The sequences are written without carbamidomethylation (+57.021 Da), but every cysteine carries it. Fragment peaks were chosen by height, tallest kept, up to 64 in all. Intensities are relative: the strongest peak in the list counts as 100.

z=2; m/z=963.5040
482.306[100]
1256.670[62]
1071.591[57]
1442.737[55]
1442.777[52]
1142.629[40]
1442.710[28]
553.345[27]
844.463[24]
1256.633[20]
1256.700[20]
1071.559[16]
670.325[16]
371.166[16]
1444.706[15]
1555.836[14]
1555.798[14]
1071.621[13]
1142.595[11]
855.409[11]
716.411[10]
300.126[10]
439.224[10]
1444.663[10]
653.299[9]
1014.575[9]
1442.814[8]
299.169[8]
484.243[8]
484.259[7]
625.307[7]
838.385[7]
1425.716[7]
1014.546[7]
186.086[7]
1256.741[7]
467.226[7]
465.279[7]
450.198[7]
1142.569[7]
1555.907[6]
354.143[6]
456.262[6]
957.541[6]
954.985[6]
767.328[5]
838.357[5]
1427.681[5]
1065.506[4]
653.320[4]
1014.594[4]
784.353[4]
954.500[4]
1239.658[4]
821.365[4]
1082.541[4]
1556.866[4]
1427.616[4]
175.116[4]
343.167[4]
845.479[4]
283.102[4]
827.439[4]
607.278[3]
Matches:
1. GQNALWNAGGIQYAPPIR - 0.99
Modified residues: none
Monoisotopic mass: 1924.9908 Da
Matched intensity: 66%
Observed mass: 1924.993 Da
Interpreted peaks:
y1: 175.116
b2: 186.086
b3-NH3: 283.102
NAL internal: 299.169
b3: 300.126
b4-NH3: 354.143
b4: 371.166
y4-NH3: 465.279
b5-NH3: 467.226
y4: 482.306
b5: 484.259
y5: 553.345
b6-NH3: 653.299
b6: 670.325
y6: 716.411
y7-NH3: 827.439
b8-NH3: 838.385
y7: 844.463
b8: 855.409
parent-H2O(2+): 954.500
parent-NH3(2+): 954.985
y8: 957.541
y9: 1014.575
b11-NH3: 1065.506
y10: 1071.591
b11: 1082.541
y11: 1142.629
y12-NH3: 1239.658
y12: 1256.670
y13-NH3: 1425.716
b14-NH3: 1427.681
y13: 1442.737
b14: 1444.706
y14: 1555.836

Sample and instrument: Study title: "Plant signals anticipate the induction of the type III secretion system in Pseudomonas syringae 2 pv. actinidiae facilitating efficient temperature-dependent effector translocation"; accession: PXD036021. The sample was prepared from Pseudomonas syringae. Sample details: material: culture supernatant (secretome); medium: hrp-inducing minimal medium (HIM). The proteins underwent trypsin digestion. Instrument: TripleTOF 5600.